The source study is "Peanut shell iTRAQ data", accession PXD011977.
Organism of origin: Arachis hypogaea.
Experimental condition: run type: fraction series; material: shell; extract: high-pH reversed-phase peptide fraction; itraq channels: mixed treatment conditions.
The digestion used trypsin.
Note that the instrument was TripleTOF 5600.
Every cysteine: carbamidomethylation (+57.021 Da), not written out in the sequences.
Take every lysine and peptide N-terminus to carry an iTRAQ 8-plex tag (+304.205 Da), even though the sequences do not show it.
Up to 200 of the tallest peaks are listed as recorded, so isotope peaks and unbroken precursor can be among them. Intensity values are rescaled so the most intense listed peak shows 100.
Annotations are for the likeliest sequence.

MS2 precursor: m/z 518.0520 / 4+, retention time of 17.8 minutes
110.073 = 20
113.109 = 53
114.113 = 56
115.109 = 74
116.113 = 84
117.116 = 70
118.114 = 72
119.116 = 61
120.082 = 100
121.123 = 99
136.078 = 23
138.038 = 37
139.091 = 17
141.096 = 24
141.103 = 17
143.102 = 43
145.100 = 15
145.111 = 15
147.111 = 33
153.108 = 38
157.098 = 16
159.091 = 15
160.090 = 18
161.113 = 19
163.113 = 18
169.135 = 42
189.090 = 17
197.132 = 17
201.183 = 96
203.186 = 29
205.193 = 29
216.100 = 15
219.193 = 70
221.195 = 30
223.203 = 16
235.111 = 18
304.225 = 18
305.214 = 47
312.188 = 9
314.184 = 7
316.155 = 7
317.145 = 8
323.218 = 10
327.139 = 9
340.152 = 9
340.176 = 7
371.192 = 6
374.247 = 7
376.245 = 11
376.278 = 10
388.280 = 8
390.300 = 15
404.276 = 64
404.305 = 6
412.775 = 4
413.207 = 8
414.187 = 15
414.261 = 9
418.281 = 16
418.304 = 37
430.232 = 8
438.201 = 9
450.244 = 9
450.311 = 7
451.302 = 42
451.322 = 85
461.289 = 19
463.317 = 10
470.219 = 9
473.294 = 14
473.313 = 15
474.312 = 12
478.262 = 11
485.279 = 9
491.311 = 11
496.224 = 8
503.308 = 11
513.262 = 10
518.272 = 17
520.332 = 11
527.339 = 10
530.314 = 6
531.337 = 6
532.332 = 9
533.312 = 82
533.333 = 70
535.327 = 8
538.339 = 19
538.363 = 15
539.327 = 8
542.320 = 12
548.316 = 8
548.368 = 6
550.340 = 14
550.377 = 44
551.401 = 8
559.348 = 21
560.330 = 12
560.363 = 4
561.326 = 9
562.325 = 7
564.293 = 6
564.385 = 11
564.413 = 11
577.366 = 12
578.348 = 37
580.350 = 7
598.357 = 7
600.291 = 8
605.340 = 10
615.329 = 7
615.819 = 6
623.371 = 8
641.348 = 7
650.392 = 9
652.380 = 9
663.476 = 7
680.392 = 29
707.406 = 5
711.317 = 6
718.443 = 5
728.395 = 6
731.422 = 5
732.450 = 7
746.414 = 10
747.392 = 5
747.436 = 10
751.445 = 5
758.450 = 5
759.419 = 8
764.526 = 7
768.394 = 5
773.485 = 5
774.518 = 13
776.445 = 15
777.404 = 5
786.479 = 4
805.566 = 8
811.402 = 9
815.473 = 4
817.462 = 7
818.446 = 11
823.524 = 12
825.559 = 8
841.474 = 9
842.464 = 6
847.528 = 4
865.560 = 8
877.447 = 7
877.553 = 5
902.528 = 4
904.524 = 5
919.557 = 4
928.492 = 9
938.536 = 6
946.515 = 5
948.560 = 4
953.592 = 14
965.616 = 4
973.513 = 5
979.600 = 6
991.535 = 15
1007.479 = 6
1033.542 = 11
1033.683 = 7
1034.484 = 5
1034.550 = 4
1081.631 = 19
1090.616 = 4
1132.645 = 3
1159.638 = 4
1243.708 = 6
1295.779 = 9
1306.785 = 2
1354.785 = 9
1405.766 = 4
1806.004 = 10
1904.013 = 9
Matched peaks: y1+ +K 451.322 | y2+ +V 550.377 | y3+ +L 663.476 | y4+ +T 764.526 | y6+ +SQ 979.600 | b1+ +V 404.276 | b2+ +S 491.311 | b3+ +S 578.348 | b5+ +PT 776.445 | b7+ +TN 991.535 | b8+ +V 1090.616 | y4-NH3++ 374.247 | y7-NH3++ 531.337 | b2-H2O+ 473.294 | b3-H2O+ 560.330 | b7-H2O+ 973.513 | b9-H2O+ 1159.638 | a2+ 463.317 | a3+ 550.340 | tag ion 305.214 | tag reporter 113.109 | tag reporter 114.113 | tag reporter 115.109 | tag reporter 116.113 | tag reporter 117.116 | tag reporter 118.114 | tag reporter 119.116
Top candidate: VSSPTTNVSQTLVK [99%]
Theoretical neutral mass: 2068.1989 Da
Precursor mass error: -9.7 ppm
Bonds covered: 10 of 13
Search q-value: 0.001
Precursor neutral mass: 2068.179 Da